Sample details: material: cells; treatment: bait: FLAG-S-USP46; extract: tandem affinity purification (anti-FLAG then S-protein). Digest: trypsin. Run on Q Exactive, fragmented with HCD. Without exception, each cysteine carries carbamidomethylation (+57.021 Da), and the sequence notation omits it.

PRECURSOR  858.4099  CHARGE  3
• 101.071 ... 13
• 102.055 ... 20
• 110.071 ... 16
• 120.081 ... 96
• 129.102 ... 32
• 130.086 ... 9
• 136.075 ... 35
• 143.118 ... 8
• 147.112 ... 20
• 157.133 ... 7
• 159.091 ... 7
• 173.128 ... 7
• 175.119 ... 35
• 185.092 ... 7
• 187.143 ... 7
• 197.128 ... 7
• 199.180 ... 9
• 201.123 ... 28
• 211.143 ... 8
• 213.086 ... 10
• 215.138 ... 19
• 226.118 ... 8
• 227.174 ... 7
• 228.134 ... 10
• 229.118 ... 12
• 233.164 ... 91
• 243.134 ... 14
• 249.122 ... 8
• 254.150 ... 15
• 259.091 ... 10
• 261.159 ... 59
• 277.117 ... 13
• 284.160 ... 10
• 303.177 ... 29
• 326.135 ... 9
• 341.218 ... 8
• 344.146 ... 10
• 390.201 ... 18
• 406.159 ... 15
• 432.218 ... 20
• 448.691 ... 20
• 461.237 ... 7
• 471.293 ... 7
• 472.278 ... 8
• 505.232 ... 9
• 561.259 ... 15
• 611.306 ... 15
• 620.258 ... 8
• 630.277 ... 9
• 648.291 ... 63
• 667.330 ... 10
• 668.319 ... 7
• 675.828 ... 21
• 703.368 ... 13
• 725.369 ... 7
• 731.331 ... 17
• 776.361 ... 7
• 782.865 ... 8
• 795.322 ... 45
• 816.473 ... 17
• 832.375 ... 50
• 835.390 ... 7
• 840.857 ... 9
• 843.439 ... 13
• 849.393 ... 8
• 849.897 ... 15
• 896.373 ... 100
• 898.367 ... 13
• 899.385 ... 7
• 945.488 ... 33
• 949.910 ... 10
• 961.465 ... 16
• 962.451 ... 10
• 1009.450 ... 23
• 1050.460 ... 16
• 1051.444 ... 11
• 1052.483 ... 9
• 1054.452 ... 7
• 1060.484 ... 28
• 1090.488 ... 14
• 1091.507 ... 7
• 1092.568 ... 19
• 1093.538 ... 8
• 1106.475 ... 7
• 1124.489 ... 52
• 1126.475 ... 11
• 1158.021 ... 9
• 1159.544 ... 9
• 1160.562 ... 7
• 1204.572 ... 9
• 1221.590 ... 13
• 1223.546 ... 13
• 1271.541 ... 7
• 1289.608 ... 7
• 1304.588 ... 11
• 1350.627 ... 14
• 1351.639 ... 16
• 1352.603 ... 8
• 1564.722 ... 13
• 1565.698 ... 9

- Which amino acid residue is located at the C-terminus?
  Arginine (R)

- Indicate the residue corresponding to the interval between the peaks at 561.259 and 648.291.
  Taking the difference yields 87.032, in agreement with serine (S), residue mass 87.032.

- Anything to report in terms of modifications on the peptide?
  Yes, it bears oxidation on M16.

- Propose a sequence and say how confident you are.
  1) FLEANKIEFEEVDITM[Oxidation]SEEQR, 99%

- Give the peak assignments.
  - imm Q, 101.071
- imm E, 102.055
- imm F, 120.081
- y1, 175.119
- int(IT-CO), 187.143
- int(IT-H2O), 197.128
- int(EV-CO), 201.123
- int(IT), 215.138
- int(EV), 229.118
- a2, 233.164
- int(LE), 243.134
- int(EF-CO), 249.122
- int(EE), 259.091
- b2, 261.159
- int(EF), 277.117
- y2, 303.177
- int(EVD-H2O), 326.135
- int(EVD), 344.146
- b3, 390.201
- int(EFE), 406.159
- y3, 432.218
- y7++, 448.691
- b4, 461.237
- y8++, 505.232
- y4, 561.259
- b10++, 611.306
- y5-H2O, 630.277
- y5, 648.291
- b11++, 675.828
- b6, 703.368
- b12++, 725.369
- y6-CH4SO, 731.331
- b13++, 782.865
- y6, 795.322
- y7-CH4SO, 832.375
- y7, 896.373
- b8, 945.488
- y8, 1009.450
- y9-CH4SO, 1060.484
- b9, 1092.568
- y9-H2O, 1106.475
- y9, 1124.489
- b10-NH3, 1204.572
- y10, 1223.546
- y11, 1352.603

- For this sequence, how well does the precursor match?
  Theoretical m/z = 858.4074, thus error = +2.9 ppm.

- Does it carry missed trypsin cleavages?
  Missed cleavages: 1; C-terminal to K6.